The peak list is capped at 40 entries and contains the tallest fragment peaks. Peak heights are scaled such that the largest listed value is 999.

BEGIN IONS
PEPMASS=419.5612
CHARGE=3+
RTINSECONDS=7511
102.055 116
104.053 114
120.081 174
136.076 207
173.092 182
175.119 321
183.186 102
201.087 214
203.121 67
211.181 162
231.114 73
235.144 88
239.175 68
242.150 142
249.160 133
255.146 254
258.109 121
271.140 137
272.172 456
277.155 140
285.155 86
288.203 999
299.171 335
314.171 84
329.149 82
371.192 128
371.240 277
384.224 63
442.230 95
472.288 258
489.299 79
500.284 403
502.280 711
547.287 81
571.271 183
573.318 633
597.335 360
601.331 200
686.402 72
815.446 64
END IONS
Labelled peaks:
- 102.055: imm E
- 104.053: imm M
- 173.092: a2
- 175.119: y1
- 201.087: b2
- 203.121: int(MV-CO)
- 231.114: int(MV)
- 242.150: int(IQ)
- 255.146: y2-NH3
- 258.109: int(QE)
- 272.172: y2
- 314.171: b3
- 371.192: int(EIQ)
- 371.240: y3
- 442.230: b4
- 502.280: y4
- 571.271: b5
- 573.318: y5
- 686.402: y6
- 815.446: y7
Top hit: AEIQELAMVPR
Match confidence: 0.99
Mods: none; Molecular formula: C54H93N15O17S; Calculated monoisotopic mass: 1255.6595 Da; Mass error: +1.8 ppm; Intensity explained: 51%; Protein match: DNA-directed RNA polymerase II subunit RPB1 (POLR2A, P24928); Position in protein: 513-523; Protein's organism: Homo sapiens; Residues the ladder does not order: A1-E2

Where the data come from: Species of origin: Homo sapiens. The sample: material: colorectal tissue, microdissected cells (FFPE); clinical group: adenoma. For digestion, trypsin was used. The technique used to fragment the peptides was HCD.